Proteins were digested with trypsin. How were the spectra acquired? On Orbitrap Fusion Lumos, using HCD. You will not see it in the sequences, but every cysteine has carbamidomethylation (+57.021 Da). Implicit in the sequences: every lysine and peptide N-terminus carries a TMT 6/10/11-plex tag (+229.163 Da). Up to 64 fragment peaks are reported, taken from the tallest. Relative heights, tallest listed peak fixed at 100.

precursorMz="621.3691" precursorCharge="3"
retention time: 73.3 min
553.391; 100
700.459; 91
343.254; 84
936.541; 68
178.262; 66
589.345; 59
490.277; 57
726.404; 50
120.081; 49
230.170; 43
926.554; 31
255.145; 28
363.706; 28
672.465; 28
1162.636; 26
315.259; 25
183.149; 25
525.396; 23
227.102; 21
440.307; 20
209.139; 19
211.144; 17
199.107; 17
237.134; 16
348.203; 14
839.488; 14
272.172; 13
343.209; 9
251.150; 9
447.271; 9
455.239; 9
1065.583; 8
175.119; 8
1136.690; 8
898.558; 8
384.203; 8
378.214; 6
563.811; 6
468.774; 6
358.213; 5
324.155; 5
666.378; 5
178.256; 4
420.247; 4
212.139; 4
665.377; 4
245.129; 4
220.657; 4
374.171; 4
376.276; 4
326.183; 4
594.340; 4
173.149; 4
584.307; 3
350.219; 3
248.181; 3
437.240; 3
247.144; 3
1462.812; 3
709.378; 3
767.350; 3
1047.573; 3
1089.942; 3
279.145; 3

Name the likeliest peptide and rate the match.
LPLFPEPLHVFAPR
Certainty: 99%

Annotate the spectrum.
120.081 [immonium F]; 175.119 [y1]; 183.149 [int(PL-CO)]; 199.107 [int(PE-CO)]; 209.139 [int(HV-CO)]; 211.144 [int(PL)]; 227.102 [int(PE)]; 230.170 [intact tag]; 237.134 [int(HV)]; 245.129 [int(FP)]; 247.144 [int(VF)]; 251.150 [int(LH)]; 255.145 [y2-NH3]; 272.172 [y2]; 315.259 [a1]; 324.155 [int(PEP)]; 326.183 [y3-NH3]; 343.209 [y3]; 343.254 [b1]; 348.203 [int(PLH)]; 350.219 [int(LHV)]; 358.213 [int(PLF)]; 363.706 [y6 2+]; 374.171 [int(FPE)]; 384.203 [int(HVF)]; 420.247 [y7 2+]; 437.240 [y11 3+]; 440.307 [b2]; 447.271 [int(PLHV)]; 455.239 [int(HVFA)]; 468.774 [y8 2+]; 490.277 [y4]; 525.396 [a3]; 553.391 [b3]; 584.307 [int(PLFPE)]; 589.345 [y5]; 594.340 [int(PLHVF)]; 665.377 [int(PLHVFA)]; 672.465 [a4]; 700.459 [b4]; 709.378 [y6-NH3]; 726.404 [y6]; 839.488 [y7]; 898.558 [a6]; 926.554 [b6]; 936.541 [y8]; 1047.573 [y9-H2O]; 1065.583 [y9]; 1136.690 [b8]; 1162.636 [y10]